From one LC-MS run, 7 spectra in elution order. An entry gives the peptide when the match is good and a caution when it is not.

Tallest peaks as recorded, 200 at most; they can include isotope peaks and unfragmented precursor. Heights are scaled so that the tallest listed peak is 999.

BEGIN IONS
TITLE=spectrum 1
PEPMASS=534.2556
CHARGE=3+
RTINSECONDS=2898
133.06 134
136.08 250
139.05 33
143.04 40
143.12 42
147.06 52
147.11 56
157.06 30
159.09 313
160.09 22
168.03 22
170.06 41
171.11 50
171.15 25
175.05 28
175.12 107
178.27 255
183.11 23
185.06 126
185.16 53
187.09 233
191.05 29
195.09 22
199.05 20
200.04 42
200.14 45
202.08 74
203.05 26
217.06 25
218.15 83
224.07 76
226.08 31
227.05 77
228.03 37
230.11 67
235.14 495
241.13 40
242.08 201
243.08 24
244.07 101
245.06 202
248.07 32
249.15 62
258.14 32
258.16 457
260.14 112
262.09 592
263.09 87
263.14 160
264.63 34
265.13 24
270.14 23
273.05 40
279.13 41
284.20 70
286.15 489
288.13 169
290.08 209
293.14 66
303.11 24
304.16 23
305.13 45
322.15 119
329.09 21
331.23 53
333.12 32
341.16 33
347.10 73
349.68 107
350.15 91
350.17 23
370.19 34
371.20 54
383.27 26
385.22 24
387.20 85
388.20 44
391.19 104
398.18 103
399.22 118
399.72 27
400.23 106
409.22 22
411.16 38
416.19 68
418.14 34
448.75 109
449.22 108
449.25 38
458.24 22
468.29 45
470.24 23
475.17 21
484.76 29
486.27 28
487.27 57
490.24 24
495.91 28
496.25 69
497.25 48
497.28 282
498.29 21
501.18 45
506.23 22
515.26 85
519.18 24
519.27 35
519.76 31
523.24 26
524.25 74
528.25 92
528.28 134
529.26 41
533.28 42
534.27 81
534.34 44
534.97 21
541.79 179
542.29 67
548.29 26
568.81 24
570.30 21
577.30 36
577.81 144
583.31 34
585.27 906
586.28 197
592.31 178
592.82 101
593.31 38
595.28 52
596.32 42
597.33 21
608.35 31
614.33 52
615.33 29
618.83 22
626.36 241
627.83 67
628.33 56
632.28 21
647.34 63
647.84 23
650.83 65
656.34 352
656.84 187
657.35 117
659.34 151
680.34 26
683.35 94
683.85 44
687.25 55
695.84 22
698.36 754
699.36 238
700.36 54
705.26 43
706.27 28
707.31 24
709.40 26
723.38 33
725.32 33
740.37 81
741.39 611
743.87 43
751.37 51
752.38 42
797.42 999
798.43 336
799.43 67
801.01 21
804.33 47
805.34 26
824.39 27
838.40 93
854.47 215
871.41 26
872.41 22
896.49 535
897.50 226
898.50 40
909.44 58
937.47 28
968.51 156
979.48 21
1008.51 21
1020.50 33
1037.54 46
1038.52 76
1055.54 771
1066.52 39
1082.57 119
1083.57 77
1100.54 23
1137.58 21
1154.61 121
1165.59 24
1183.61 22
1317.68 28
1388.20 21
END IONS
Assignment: unknown
Measured neutral mass: 1599.745 Da

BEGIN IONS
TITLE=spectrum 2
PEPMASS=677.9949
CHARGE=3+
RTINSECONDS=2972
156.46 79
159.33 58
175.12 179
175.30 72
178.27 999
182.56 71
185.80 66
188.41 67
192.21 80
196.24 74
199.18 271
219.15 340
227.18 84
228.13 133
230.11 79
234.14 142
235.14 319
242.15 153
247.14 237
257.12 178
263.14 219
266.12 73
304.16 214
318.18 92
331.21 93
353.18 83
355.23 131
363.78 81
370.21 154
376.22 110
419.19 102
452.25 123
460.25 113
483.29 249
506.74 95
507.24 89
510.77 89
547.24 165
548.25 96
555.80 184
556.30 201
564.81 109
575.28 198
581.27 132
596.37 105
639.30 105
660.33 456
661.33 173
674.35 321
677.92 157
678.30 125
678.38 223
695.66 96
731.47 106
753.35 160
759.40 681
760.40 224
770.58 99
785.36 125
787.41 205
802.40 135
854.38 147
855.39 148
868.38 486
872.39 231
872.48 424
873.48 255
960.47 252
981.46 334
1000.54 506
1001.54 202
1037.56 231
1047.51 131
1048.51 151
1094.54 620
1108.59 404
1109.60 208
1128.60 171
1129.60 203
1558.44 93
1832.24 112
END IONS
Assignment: NLHQ[+0.9840]SGFSLSGTQVDEGVR
How sure: weak
Lower-ranked matches: N[+0.9840]LHQSGFSLSGTQVDEGVR (very weak)
Same sequence; the site is what is uncertain.
Source protein: Dihydropyrimidinase like 3 (DPYSL3, A0A096N832)
Measured neutral mass: 2030.963 Da
Peak assignments under the best match: 175.12 -> y1, 331.21 -> y3, 460.25 -> y4, 575.28 -> y5, 674.35 -> y6, 802.40 -> y7, 960.47 -> y9, 1047.51 -> y10, 228.13 -> b2, 581.27 -> b5, 785.36 -> b7, 872.39 -> b8, 854.38 -> b8-H2O, 1048.51 -> y10 iso1

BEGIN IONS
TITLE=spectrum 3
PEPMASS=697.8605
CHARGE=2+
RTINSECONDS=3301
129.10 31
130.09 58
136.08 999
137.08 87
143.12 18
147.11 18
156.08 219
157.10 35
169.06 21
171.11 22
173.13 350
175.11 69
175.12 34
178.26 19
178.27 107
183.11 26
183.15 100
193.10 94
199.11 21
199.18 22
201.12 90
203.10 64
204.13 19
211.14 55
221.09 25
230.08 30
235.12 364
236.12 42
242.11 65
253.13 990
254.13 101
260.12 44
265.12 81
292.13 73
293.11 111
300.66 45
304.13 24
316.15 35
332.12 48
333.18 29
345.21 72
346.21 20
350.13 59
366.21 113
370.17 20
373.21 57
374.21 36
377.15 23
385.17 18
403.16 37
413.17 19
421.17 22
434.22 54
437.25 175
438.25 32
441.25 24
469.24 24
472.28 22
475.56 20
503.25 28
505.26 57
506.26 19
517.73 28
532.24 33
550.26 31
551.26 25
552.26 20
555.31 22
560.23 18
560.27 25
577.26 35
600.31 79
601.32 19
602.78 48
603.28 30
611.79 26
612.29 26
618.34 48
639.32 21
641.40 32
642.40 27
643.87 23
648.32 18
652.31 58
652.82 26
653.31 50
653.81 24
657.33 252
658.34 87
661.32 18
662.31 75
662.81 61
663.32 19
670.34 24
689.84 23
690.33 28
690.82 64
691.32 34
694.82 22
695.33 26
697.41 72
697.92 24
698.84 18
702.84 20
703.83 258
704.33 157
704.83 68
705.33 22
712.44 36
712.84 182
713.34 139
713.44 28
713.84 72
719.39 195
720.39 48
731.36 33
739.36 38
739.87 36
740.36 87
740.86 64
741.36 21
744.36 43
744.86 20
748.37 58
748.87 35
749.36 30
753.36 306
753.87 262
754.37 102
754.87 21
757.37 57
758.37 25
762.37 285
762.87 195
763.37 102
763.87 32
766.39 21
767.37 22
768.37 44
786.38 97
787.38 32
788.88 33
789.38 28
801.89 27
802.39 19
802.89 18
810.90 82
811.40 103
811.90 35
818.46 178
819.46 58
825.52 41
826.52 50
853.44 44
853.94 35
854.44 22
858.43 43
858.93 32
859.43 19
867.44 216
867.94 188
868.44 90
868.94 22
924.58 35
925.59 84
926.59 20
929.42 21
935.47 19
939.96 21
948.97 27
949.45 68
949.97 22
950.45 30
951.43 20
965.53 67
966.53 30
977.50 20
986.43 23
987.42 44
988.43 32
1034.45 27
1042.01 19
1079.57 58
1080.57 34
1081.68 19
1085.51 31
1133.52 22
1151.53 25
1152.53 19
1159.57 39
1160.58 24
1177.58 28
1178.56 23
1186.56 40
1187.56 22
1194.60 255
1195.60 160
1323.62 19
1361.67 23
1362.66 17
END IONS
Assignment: TVDNFVTLATGEK
How sure: moderate
Measured neutral mass: 1393.706 Da
Peak assignments: 147.11 -> y1, 333.18 -> y3, 434.22 -> y4, 505.26 -> y5, 618.34 -> y6, 719.39 -> y7, 818.46 -> y8, 965.53 -> y9, 1079.57 -> y10, 1194.60 -> y11, 201.12 -> b2, 316.15 -> b3, 577.26 -> b5, 129.10 -> y1-H2O, 130.09 -> y1-NH3, 1177.58 -> y11-NH3, 183.11 -> b2-H2O, 413.17 -> b4-NH3, 560.23 -> b5-NH3, 173.13 -> a2, 506.26 -> y5 iso1, 720.39 -> y7 iso1, 819.46 -> y8 iso1, 966.53 -> y9 iso1, 1080.57 -> y10 iso1, 1195.60 -> y11 iso1

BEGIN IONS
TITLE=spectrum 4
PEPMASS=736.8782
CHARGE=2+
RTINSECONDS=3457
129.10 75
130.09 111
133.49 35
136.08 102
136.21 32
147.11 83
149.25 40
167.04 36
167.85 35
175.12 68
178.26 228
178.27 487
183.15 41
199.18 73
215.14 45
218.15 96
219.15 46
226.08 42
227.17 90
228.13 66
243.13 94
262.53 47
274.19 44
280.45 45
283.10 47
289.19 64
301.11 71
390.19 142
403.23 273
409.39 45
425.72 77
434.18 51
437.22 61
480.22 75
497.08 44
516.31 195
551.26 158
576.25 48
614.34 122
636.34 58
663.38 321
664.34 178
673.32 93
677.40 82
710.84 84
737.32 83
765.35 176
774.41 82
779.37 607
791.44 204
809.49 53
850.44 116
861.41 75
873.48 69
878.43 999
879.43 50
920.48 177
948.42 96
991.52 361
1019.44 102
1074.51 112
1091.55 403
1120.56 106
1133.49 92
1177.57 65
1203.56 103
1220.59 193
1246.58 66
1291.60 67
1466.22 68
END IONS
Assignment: ILLNAC[+71.0371]C[+57.0215]PGWVR
How sure: weak
Measured neutral mass: 1471.742 Da
Peak assignments: 175.12 -> y1, 274.19 -> y2, 614.34 -> y5, 948.42 -> y7, 1019.44 -> y8, 1133.49 -> y9, 1246.58 -> y10, 227.17 -> b2, 199.18 -> a2

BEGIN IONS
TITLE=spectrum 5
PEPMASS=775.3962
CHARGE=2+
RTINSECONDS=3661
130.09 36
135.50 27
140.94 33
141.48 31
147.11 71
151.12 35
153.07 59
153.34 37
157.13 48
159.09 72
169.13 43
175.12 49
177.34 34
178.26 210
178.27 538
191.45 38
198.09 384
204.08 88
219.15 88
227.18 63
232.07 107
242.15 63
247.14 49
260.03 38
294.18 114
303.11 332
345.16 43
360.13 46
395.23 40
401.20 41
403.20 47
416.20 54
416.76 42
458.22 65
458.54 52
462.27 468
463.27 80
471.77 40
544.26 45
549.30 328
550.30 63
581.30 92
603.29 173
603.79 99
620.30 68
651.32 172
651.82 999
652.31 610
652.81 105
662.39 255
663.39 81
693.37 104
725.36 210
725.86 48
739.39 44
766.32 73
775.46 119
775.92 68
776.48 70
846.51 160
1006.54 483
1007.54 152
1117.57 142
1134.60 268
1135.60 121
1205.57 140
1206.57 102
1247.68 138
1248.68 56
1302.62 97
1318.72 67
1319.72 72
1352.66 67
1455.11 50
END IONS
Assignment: GC[+71.0371]ALQC[+57.0215]AILSPAFK
How sure: moderate
Measured neutral mass: 1548.778 Da
Peak assignments: 147.11 -> y1, 294.18 -> y2, 462.27 -> y4, 549.30 -> y5, 662.39 -> y6, 846.51 -> y8, 1006.54 -> y9, 1134.60 -> y10, 1247.68 -> y11, 1318.72 -> y12, 232.07 -> b2, 303.11 -> b3, 416.20 -> b4, 544.26 -> b5, 130.09 -> y1-NH3, 1117.57 -> y10-NH3, 204.08 -> a2, 227.18 -> int(IL), 242.15 -> int(LQ), 345.16 -> int(C[+57.0215]AI), 360.13 -> int(QC[+57.0215]A), 403.20 -> int(SPAF), 463.27 -> y4 iso1, 550.30 -> y5 iso1, 663.39 -> y6 iso1, 1007.54 -> y9 iso1, 1135.60 -> y10 iso1, 1248.68 -> y11 iso1, 1319.72 -> y12 iso1

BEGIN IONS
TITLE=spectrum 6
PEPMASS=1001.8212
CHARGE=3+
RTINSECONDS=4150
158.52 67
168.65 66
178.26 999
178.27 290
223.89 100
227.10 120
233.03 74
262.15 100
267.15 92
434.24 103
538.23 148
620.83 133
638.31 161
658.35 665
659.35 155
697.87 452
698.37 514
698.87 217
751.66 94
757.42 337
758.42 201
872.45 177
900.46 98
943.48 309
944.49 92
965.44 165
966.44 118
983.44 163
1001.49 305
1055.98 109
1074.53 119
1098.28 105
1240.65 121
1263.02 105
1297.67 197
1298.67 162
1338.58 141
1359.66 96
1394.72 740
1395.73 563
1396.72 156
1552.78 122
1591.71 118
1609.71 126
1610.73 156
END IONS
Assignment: EN[+0.9840]GHVTISGSPEELGTPGPSLADVPGLESR
How sure: strong
Mods: deamidation on N2
Error: -1.7 ppm
Source protein: Reticulon (RTN1, A0A096NVF6)
Measured neutral mass: 3002.442 Da
Peak assignments: 262.15 -> y2, 658.35 -> y6, 757.42 -> y7, 872.45 -> y8, 943.48 -> y9, 1240.65 -> y12, 620.83 -> y12^2, 1297.67 -> y13, 1394.72 -> y14, 697.87 -> y14^2, 1552.78 -> y16, 538.23 -> b5, 983.44 -> b10, 1338.58 -> b13, 1074.53 -> y22-NH3^2, 965.44 -> b10-H2O, 1591.71 -> b16-H2O, 227.10 -> int(PE), 659.35 -> y6 iso1, 698.37 -> y14^2 iso1, 698.87 -> y14^2 iso2, 758.42 -> y7 iso1, 944.49 -> y9 iso1, 966.44 -> b10-H2O iso1, 1298.67 -> y13 iso1, 1395.73 -> y14 iso1, 1396.72 -> y14 iso2

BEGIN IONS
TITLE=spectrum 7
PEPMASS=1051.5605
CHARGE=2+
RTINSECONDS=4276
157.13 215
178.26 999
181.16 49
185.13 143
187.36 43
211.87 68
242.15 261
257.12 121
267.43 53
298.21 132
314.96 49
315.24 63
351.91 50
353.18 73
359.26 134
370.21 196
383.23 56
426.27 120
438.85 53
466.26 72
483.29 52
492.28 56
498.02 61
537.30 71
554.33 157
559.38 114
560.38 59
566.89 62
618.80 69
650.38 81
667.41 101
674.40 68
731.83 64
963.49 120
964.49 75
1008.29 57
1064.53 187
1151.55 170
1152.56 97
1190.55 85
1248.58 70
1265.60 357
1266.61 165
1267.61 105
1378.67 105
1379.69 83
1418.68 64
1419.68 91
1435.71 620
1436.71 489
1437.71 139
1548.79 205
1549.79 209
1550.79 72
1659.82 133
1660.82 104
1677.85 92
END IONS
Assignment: not identified
Measured neutral mass: 2101.106 Da

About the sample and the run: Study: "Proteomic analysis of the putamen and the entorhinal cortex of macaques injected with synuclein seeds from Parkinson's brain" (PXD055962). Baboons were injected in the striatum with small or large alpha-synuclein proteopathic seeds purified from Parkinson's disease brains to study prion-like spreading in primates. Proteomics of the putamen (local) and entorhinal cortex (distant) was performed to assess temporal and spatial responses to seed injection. Sample details: organism: Papio (baboon). The digestion used trypsin. Setup: Orbitrap Fusion Lumos, HCD.